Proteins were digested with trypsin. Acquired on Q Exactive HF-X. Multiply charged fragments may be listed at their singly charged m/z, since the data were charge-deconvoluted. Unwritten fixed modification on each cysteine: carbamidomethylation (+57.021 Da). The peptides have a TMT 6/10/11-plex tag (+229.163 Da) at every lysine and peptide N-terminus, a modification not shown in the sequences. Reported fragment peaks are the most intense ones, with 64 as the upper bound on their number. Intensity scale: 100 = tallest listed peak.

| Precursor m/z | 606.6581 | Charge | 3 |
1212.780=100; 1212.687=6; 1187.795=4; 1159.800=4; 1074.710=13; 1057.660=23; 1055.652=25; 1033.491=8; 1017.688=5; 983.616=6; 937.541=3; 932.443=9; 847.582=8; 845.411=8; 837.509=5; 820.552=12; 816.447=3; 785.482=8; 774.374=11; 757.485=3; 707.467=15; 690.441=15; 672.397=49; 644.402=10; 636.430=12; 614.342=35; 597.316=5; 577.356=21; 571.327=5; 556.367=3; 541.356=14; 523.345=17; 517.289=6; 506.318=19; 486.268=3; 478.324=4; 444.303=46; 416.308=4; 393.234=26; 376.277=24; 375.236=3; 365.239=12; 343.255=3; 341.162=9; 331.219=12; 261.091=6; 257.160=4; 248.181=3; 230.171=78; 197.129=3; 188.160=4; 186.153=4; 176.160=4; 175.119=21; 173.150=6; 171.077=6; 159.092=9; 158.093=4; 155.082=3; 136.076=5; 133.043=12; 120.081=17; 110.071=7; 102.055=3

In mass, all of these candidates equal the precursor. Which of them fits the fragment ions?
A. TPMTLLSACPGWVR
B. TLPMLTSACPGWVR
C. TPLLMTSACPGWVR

Chosen: B (TLPMLTSACPGWVR). The counts of b and y ions that match are 7 for A, 12 for B and 10 for C.

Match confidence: 0.99
Explained peaks: intact tag 230.171; b4 672.397; b2 444.303; y5 614.342; y1 175.119; b3-H2O 523.345; b3 541.356; Imm-C(cam) 133.043; b1 331.219; y6 774.374; a4 644.402; y8 932.443; Imm-W 159.092; int. PGW 341.162; y7 845.411; b5 785.482; y9 1033.491; y4 517.289; y5-NH3 597.316; a2 416.308; y1-NH3 158.093; y2-NH3 257.160; a5 757.485